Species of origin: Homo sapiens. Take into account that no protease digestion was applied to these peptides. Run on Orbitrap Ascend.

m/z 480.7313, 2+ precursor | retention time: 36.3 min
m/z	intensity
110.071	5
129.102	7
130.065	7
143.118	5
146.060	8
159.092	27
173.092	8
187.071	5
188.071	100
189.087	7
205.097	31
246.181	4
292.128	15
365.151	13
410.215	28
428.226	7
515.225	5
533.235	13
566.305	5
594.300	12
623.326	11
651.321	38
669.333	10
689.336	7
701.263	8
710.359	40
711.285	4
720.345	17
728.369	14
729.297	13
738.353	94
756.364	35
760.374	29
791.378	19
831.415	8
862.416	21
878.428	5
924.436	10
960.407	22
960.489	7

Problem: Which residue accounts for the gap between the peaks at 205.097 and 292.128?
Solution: With a residue mass of 87.032, serine (S) matches the gap of 87.031.

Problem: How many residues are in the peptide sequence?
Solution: Peptide length = 9 residues.

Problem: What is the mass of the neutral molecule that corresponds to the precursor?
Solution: 959.448 Da, the result of (m/z minus 1.00728) times 2.

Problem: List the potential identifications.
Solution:
1) EAARPSGSW (99%)

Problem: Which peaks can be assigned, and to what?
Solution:
* 205.10 = y1
* 292.13 = y2
* 533.24 = y5
* 689.34 = y6
* 760.37 = y7
* 831.42 = y8
* 428.23 = b4
* 669.33 = b7
* 756.36 = b8
* 515.23 = y5-H2O
* 410.22 = b4-H2O
* 594.30 = b6-H2O
* 651.32 = b7-H2O
* 738.35 = b8-H2O
* 173.09 = a2
* 728.37 = a8
* 159.09 = imm. W

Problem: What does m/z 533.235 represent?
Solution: Ion: y5. m/z: 533.235. Corresponds to the last 5 residues (PSGSW), charge 1+.

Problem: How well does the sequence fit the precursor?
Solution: The expected m/z is 480.7303, making the error +2.0 ppm.